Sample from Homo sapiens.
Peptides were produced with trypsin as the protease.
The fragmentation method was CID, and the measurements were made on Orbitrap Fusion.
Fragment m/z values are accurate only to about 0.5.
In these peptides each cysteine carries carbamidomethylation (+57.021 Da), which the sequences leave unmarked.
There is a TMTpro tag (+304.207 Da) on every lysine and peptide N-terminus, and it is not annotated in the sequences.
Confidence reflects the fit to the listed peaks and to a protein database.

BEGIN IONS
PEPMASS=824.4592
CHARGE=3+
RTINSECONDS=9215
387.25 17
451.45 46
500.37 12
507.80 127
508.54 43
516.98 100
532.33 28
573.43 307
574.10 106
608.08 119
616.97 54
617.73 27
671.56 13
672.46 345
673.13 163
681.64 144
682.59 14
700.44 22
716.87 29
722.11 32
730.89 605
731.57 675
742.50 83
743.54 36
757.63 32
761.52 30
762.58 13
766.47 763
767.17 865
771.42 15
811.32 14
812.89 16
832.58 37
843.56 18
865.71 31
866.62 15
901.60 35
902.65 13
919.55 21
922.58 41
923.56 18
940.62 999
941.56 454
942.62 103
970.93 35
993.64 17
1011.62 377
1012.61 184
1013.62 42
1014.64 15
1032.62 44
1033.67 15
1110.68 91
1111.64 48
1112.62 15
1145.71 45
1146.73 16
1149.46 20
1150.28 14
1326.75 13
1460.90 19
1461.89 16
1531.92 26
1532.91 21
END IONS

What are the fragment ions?
532.33 = y4, 742.50 = y6 +PL, 843.56 = y7 +T, 940.62 = y8 +P, 1011.62 = y9 +A, 1110.68 = y10 +V, 1326.75 = y12 +SE, 761.52 = b4, 832.58 = b5 +A, 919.55 = b6 +S, 1032.62 = b7 +I, 516.98 = b7^2, 1145.71 = b8 +L, 573.43 = b8^2, 616.97 = b9^2 +S, 681.64 = b10^2 +E, 1460.90 = b11 +V, 730.89 = b11^2, 1531.92 = b12 +A, 766.47 = b12^2, 865.71 = b14^2 +PT, 1149.46 = b19^2, 922.58 = y8-18, 901.60 = b6-18, 608.08 = b9-18^2, 672.46 = b10-18^2, 722.11 = b11-18^2, 757.63 = b12-18^2, 762.58 = b4 iso1, 902.65 = b6-18 iso1, 923.56 = y8-18 iso1, 941.56 = y8 iso1, 1012.61 = y9 iso1, 1033.67 = b7 iso1, 1111.64 = y10 iso1, 1146.73 = b8 iso1, 1461.89 = b11 iso1, 1532.91 = b12 iso1

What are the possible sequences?
DDLIASILSEVAPTPLDELR
Confidence in the match: 0.99

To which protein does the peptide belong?
1-phosphatidylinositol 4,5-bisphosphate phosphodiesterase beta-3 (PLCB3, Q01970), residues 939 to 958.

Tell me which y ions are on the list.
y4, y6, y7, y8, y9, y10 and y12.